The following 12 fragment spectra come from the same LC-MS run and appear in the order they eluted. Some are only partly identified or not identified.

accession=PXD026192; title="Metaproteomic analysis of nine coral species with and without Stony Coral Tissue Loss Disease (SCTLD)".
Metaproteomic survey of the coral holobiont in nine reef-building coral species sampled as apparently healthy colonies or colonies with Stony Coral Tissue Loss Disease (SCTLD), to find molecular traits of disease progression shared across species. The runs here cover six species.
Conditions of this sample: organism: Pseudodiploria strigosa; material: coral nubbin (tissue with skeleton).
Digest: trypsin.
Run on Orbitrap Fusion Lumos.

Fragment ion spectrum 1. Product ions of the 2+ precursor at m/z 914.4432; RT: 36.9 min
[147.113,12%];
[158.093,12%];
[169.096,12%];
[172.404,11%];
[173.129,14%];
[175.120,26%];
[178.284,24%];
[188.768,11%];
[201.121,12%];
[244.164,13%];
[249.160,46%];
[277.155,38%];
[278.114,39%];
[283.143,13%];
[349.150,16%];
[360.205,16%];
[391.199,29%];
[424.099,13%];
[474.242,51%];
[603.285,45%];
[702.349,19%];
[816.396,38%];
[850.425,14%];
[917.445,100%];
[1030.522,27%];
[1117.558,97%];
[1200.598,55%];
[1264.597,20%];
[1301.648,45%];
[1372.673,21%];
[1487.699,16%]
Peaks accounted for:
- y_1 +R, 175.120
- y_3 +AN, 360.205
- y_4 +N, 474.242
- y_5 +E, 603.285
- y_6 +V, 702.349
- y_7 +N, 816.396
- y_8 +T, 917.445
- y_9 +I, 1030.522
- y_10 +S, 1117.558
- y_11 +M[+15.9949], 1264.597
- b_2 +IY, 277.155
- b_3 +N, 391.199
- y_1-NH3, 158.093
- y_11-CH4SO, 1200.598
- y_12-CH4SO, 1301.648
- a_2, 249.160
- YN internal, 278.114
- YNA internal, 349.150
Putative peptide: IYNATM[+15.9949]SITNVENANR with an M+1 precursor
How sure: 0.99
Share of listed intensity explained: 79% | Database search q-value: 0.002 | Measured neutral mass: 1826.872 Da (M+1 peak)

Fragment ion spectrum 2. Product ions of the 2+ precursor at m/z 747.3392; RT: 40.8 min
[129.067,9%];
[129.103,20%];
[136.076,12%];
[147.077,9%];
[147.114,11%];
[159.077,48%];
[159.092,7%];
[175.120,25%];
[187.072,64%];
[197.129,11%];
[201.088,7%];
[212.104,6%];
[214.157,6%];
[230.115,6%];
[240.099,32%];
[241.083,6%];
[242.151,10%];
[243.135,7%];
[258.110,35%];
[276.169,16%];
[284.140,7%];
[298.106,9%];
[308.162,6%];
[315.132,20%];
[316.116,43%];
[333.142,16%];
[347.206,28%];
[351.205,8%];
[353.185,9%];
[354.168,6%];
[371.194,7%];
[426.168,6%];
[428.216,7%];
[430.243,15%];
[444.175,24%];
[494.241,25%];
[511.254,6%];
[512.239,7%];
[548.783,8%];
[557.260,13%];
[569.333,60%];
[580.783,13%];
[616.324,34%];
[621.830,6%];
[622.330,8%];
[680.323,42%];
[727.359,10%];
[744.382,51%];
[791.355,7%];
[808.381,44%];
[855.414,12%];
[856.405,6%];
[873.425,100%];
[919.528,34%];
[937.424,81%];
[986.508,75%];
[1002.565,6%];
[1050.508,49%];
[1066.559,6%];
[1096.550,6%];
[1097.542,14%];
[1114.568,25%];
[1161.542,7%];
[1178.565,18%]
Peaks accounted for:
- y_1 +R, 175.120
- y_2 +T, 276.169
- y_3 +A, 347.206
- y_4 +M[+15.9949], 494.241
- y_5 +W, 680.323
- y_6 +Q, 808.381
- y_7 +E, 937.424
- y_8 +L, 1050.508
- y_9 +Q, 1178.565
- b_2 +N[+0.9840]A, 187.072
- b_3 +E, 316.116
- b_4 +Q, 444.175
- b_5 +L, 557.260
- y_4-CH4SO, 430.243
- y_5-CH4SO, 616.324
- y_6-CH4SO, 744.382
- y_6-NH3, 791.355
- y_7-CH4SO, 873.425
- y_8-CH4SO, 986.508
- y_9-CH4SO, 1114.568
- y_9-NH3, 1161.542
- y_9-H2O++, 580.783
- b_3-H2O, 298.106
- b_4-H2O, 426.168
- a_2, 159.077
- AE internal, 201.088
- QL-CO internal, 214.157
- EQ-CO internal, 230.115
- EQ-H2O internal, 240.099
- QL internal, 242.151
- LE internal, 243.135
- EQ internal, 258.110
- EQL-H2O internal, 353.185
- EQL internal, 371.194
- imm(W), 159.092
Putative peptide: N[+0.9840]AEQLEQWM[+15.9949]ATR
How sure: 0.99
Share of listed intensity explained: 74% | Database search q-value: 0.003 | Measured neutral mass: 1492.664 Da

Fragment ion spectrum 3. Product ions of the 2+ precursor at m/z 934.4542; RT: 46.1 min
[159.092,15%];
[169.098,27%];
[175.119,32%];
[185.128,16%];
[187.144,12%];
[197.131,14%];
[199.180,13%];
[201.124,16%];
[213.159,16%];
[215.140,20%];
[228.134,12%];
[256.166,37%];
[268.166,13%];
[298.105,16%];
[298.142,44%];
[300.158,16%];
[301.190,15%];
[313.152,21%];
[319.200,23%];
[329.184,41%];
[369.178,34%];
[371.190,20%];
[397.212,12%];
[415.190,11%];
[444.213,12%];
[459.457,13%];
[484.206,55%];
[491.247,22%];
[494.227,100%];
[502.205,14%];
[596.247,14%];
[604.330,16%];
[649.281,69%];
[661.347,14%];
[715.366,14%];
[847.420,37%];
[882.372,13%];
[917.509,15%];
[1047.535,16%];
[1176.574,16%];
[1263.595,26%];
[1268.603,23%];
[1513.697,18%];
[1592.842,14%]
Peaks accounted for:
- y_3 +TAK, 319.200
- y_5 +GD, 491.247
- y_6 +L, 604.330
- y_8 +NE, 847.420
- y_10 +TV, 1047.535
- y_11 +E, 1176.574
- y_12 +S, 1263.595
- b_3 +AAI, 256.166
- y_2-NH3, 201.124
- y_3-H2O, 301.190
- y_7-H2O, 715.366
- IAD internal, 300.158
- AIAD internal, 371.190
Putative peptide: AAIADYSETVNELGDTAK
How sure: 0.90
Share of listed intensity explained: 27% | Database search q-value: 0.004 | Measured neutral mass: 1866.894 Da | Termini: one end was not made by the enzyme

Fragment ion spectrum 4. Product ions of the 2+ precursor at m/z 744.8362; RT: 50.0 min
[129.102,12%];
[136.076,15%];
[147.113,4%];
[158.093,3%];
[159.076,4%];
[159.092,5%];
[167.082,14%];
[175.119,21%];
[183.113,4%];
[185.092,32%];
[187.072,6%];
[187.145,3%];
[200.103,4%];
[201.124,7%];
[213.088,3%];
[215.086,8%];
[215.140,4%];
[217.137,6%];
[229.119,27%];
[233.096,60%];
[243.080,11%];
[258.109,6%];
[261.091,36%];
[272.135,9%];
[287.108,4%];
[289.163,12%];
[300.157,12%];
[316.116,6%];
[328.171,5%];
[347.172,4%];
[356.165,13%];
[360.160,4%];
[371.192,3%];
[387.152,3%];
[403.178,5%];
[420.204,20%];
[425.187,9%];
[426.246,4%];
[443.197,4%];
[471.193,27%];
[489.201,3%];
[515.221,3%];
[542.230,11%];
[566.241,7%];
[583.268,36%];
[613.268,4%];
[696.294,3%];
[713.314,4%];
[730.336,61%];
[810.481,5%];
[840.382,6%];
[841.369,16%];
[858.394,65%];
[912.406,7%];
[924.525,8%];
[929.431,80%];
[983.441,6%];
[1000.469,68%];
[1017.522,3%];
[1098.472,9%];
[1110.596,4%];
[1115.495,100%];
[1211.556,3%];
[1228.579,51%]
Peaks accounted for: no ion series assigned
Putative peptide: no confident match
Measured neutral mass: 1487.658 Da

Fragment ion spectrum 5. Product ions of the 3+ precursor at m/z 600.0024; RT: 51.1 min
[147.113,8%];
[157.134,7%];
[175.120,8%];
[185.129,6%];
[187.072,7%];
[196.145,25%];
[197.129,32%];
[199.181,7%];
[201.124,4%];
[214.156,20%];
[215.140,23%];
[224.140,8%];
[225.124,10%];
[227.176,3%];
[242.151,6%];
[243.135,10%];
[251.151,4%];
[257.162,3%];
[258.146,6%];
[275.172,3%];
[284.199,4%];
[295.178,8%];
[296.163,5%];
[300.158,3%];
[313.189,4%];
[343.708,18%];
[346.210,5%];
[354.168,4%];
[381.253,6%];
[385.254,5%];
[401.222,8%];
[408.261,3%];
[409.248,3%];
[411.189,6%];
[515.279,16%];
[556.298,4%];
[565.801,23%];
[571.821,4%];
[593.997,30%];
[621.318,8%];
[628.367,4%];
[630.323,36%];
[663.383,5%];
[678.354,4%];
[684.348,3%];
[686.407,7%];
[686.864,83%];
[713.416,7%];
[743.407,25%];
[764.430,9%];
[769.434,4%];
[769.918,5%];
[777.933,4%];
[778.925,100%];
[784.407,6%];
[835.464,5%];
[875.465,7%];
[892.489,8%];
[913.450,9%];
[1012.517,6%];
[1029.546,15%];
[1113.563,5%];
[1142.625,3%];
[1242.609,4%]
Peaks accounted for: no ion series assigned
Putative peptide: unidentified
Measured neutral mass: 1796.985 Da

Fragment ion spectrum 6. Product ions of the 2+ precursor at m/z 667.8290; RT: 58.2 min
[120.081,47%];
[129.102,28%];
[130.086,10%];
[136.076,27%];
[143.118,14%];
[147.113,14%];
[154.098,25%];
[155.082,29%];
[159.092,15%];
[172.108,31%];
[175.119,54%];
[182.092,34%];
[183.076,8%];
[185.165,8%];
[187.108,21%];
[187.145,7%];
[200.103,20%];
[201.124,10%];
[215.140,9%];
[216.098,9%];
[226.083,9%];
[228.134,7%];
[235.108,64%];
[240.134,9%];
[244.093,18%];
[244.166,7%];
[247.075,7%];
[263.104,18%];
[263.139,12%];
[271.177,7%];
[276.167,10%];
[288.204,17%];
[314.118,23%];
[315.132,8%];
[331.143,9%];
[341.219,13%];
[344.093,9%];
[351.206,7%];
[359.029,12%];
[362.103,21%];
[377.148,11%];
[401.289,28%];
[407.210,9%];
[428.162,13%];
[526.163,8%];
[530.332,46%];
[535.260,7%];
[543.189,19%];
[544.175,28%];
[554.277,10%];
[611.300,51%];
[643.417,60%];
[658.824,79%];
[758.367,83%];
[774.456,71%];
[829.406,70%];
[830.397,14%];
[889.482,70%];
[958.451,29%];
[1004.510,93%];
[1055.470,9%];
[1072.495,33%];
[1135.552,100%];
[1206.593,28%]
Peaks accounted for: no ion series assigned
Putative peptide: not identified
Measured neutral mass: 1333.643 Da

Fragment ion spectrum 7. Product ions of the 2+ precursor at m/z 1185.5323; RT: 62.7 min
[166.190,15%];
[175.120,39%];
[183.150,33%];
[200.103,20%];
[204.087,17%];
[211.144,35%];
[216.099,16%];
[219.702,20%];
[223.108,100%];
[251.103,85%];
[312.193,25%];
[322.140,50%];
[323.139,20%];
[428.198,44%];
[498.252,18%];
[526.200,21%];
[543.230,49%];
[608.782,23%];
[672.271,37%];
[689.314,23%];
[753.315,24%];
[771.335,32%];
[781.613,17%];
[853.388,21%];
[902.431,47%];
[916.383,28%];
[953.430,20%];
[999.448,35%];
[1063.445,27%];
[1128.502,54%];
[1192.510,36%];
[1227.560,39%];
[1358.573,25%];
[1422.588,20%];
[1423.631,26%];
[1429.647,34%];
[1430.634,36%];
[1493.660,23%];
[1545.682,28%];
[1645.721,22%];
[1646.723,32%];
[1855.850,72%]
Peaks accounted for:
- y_1 +R, 175.120
- y_6, 753.315
- y_7 +Y, 916.383
- y_8 +F, 1063.445
- y_9 +E, 1192.510
- y_11 +MV, 1422.588
- y_12 +A, 1493.660
- b_2 +SY, 251.103
- b_3 +A, 322.140
- y_8-CH4SO, 999.448
- y_9-CH4SO, 1128.502
- y_10-CH4SO, 1227.560
- y_12-CH4SO, 1429.647
- y_14-CH4SO, 1645.721
- y_16-CH4SO, 1855.850
- a_2, 223.108
- PLT internal, 312.193
- y_14-CH4SO isotope, 1646.723
Putative peptide: SYAQPLTDAMVEFYSM[+15.9949]SQER with an M+1 precursor
How sure: 0.90
Share of listed intensity explained: 54% | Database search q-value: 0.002 | Measured neutral mass: 2369.050 Da (M+1 peak)

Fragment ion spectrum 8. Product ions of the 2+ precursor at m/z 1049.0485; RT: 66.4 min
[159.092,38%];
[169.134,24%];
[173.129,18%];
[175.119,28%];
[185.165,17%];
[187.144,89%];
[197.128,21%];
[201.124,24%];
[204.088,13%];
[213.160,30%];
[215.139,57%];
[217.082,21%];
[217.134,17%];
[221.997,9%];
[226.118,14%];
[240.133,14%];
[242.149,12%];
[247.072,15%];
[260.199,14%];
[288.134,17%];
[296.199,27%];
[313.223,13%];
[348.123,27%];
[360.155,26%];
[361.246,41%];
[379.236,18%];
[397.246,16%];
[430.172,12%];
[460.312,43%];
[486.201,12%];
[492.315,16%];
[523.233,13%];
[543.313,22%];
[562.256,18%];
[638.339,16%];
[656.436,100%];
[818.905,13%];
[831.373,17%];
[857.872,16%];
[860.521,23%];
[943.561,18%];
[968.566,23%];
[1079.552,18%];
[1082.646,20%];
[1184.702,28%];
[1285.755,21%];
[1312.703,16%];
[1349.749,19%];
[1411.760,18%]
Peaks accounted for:
- y_2 +IK, 260.199
- y_3 +T, 361.246
- y_4 +V, 460.312
- y_6 +PV, 656.436
- y_8 +GF, 860.521
- y_12, 1349.749
- b_2 +TI, 215.139
- b_5 +MDT, 562.256
- y_9-CH4SO, 943.561
- y_11-CH4SO, 1184.702
- y_12-CH4SO, 1285.755
- b_2-H2O, 197.128
- b_7-H2O, 831.373
- a_2, 187.144
- VT-CO internal, 173.129
- VT internal, 201.124
- DT internal, 217.082
- LQ internal, 242.149
- TW internal, 288.134
- PVV internal, 296.199
- MDT internal, 348.123
- PVVT internal, 397.246
- imm(W), 159.092
Putative peptide: TIMDTWTLQM[+15.9949]GFPVVTIK
How sure: 0.90
Share of listed intensity explained: 61% | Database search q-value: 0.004 | Measured neutral mass: 2096.082 Da

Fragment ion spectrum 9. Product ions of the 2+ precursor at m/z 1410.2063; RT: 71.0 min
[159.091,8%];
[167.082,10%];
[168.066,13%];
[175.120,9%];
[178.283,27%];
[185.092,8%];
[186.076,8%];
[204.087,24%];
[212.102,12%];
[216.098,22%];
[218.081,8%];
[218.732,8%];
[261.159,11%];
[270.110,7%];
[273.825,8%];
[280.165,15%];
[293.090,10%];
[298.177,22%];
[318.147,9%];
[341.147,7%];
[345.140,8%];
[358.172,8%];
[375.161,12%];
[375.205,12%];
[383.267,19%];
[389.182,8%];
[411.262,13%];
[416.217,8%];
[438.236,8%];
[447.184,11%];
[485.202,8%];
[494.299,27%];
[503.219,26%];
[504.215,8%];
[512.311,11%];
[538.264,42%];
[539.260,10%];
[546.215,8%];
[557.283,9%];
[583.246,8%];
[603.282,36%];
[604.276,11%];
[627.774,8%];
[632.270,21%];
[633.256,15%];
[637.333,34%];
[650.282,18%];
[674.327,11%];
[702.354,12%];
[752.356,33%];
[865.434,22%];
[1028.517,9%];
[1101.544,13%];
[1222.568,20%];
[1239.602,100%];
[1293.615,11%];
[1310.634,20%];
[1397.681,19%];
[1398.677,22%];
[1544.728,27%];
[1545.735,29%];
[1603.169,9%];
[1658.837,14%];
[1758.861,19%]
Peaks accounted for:
- y_2 +NK, 261.159
- y_3 +N, 375.205
- y_4 +Y, 538.264
- y_5 +V, 637.333
- y_6 +D, 752.356
- y_7 +L, 865.434
- y_8 +Y, 1028.517
- y_10 +PN, 1239.602
- y_11 +A, 1310.634
- y_12 +S, 1397.681
- y_13 +F, 1544.728
- y_15 +TI, 1758.861
- b_2 +SQ, 216.098
- b_3 +E, 345.140
- b_5 +TG, 503.219
- b_6 +F, 650.282
- y_3-NH3, 358.172
- y_10-NH3, 1222.568
- y_11-NH3, 1293.615
- b_5-H2O, 485.202
- b_6-H2O, 632.270
- b_6-NH3, 633.256
- b_16-H2O, 1658.837
- PS-H2O internal, 167.082
- PS internal, 185.092
- PN internal, 212.102
- PSL-H2O internal, 280.165
- PSL internal, 298.177
- GFPS internal, 389.182
- PSLI internal, 411.262
- PSLIT internal, 512.311
- PNYLD internal, 603.282
- y_12 isotope, 1398.677
- y_13 isotope, 1545.735
Putative peptide: SQETGFPSLITIFSAPNYLDVYNNK with an M+1 precursor
How sure: 0.99
Share of listed intensity explained: 68% | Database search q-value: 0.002 | Measured neutral mass: 2818.398 Da (M+1 peak)

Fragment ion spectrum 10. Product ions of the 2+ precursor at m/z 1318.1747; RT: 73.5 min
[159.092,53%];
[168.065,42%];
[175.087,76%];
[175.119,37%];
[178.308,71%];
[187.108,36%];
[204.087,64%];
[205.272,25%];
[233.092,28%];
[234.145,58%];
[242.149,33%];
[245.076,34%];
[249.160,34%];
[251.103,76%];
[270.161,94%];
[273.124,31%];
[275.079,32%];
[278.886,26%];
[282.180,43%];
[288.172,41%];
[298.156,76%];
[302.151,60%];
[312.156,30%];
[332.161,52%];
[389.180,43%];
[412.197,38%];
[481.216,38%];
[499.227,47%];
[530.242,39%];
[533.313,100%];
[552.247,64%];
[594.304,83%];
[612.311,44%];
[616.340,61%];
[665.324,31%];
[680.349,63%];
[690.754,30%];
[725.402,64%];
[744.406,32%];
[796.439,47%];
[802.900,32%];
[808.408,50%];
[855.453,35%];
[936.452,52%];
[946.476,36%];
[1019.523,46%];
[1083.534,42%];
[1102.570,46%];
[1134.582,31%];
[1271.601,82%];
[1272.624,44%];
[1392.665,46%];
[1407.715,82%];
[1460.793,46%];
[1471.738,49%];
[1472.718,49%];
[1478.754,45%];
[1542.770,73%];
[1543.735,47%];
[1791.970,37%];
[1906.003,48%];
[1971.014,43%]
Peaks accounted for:
- y_2 +SK, 234.145
- y_4 +WI, 533.313
- y_5 +M[+15.9949], 680.349
- y_6 +Q, 808.408
- y_7 +Q, 936.452
- y_8 +F, 1083.534
- y_10 +ST, 1271.601
- y_12 +SL, 1471.738
- b_2 +YS, 251.103
- y_6-CH4SO, 744.406
- y_20-NH3++, 1134.582
- b_2-H2O, 233.092
- b_3-H2O, 332.161
- imm(W), 159.092
Putative peptide: YSVWIGGSILSSLSTFQQM[+15.9949]WISK with an M+1 precursor
How sure: 0.90
Share of listed intensity explained: 25% | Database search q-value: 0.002 | Measured neutral mass: 2634.335 Da (M+1 peak)

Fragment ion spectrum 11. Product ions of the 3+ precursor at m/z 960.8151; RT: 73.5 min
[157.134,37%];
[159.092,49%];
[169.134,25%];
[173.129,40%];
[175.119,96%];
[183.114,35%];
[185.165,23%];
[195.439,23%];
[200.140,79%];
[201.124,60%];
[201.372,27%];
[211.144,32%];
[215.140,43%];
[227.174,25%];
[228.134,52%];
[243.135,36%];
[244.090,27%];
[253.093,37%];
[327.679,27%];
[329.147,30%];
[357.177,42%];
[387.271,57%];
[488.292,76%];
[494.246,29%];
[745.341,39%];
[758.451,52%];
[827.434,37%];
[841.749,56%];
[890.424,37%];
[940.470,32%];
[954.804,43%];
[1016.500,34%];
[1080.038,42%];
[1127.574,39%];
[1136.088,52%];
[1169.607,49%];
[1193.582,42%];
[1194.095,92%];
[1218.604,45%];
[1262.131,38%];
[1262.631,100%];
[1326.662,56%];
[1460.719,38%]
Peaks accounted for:
- y_1 +R, 175.119
- y_3 +VL, 387.271
- y_7, 758.451
- y_11, 1218.604
- y_20++, 1136.088
- y_21++ +D, 1193.582
- y_22++ +H, 1262.131
- y_22+++, 841.749
- y_23++ +E, 1326.662
- b_2 +NL, 228.134
- b_3 +E, 357.177
- y_4-NH3++, 243.135
- y_20-NH3++, 1127.574
- b_9-H2O, 1016.500
- a_2, 200.140
- p-NH3+++, 954.804
- y_22++ isotope, 1262.631
Putative peptide: NLEHDIQALRDQLDEESDAKGDVLR with an M+1 precursor
How sure: 0.90
Share of listed intensity explained: 48% | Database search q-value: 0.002 | Measured neutral mass: 2879.423 Da (M+1 peak)

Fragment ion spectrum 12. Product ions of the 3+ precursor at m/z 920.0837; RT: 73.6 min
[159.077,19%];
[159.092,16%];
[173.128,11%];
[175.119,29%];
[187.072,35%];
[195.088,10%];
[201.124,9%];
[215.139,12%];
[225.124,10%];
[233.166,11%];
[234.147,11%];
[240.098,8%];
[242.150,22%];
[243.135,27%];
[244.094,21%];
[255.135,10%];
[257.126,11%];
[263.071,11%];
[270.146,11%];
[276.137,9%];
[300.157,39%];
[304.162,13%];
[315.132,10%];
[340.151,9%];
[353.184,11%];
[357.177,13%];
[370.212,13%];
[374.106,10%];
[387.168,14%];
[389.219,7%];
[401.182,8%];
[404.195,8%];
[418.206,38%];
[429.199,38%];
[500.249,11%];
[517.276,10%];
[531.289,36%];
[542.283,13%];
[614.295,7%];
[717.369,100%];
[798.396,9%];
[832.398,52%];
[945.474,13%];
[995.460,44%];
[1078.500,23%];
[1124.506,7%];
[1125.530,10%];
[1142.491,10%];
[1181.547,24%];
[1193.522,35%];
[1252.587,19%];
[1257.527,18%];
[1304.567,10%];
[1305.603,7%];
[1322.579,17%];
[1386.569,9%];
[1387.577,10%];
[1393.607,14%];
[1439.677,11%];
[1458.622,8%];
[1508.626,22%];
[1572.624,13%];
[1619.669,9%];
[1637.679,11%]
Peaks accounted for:
- y_1 +R, 175.119
- y_2 +E, 304.162
- y_3 +N, 418.206
- y_4 +L, 531.289
- y_5 +W, 717.369
- y_6 +D, 832.398
- y_7 +Y, 995.460
- y_12, 1572.624
- b_2 +DA, 187.072
- b_3 +L, 300.157
- b_4 +Q[+0.9840], 429.199
- b_5 +L, 542.283
- b_7 +QQ, 798.396
- b_8 +F, 945.474
- y_3-NH3, 401.182
- a_2, 159.077
- LQ[+0.9840]-CO internal, 215.139
- LQ internal, 242.150
- LQ[+0.9840] internal, 243.135
- QD internal, 244.094
- QQ internal, 257.126
- QF internal, 276.137
- IQD internal, 357.177
- LQQ internal, 370.212
- QFI internal, 389.219
- QQF internal, 404.195
- LQQF internal, 517.276
- imm(W), 159.092
Putative peptide: DALQ[+0.9840]LQQFIQDSEDMYDWLNER
How sure: 0.99
Share of listed intensity explained: 60% | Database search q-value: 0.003 | Measured neutral mass: 2757.229 Da